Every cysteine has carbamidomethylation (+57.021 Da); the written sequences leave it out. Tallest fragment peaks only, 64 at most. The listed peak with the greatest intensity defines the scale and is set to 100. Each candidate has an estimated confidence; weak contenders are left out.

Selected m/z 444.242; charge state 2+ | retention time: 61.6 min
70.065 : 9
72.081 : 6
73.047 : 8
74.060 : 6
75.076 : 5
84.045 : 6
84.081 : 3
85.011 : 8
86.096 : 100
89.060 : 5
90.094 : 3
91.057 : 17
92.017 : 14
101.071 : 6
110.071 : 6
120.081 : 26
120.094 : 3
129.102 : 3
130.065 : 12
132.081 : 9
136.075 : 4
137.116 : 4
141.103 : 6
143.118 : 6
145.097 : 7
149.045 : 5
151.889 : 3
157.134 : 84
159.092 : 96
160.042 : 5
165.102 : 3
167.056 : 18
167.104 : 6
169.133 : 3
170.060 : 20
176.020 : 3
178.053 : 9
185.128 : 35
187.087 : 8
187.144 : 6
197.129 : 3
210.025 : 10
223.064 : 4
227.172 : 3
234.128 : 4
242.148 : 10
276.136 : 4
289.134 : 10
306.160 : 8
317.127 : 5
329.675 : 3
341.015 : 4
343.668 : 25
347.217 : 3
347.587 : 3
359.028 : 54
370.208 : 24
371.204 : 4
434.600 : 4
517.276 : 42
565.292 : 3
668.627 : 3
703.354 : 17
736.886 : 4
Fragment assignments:
- 242.15: y2 +GR(+10)
- 370.21: y3 +Q
- 517.28: y4 +F
- 185.13: b2 +AL
- 371.20: b3 +W
- 703.35: b6 +FQG
- 343.67: y5-NH3++
- 157.13: a2
- 276.14: internal-FQ
- 84.05: Q-NH3 immonium
- 86.10: L/I immonium
- 101.07: Q immonium
- 120.08: F immonium
- 159.09: W immonium
Likeliest peptide: ALWFQGR(+10)
ID confidence: probable
Also possible: none in contention
Modified residues: a heavy SILAC label on R7 | Elemental formula: C36[13C]6H60N8[15N]4O9 | Intensity explained: 57% | Bond coverage: 5 of 6 | Taxon: Homo sapiens | Order not fixed by the main ion series: A1-L2

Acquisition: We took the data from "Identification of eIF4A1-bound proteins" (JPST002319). Biological source: Homo sapiens. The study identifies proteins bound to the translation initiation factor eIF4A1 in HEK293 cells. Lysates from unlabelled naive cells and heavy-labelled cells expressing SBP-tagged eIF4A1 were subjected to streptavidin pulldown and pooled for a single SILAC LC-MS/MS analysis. Digestion protease: trypsin. The peptides were measured on Q Exactive.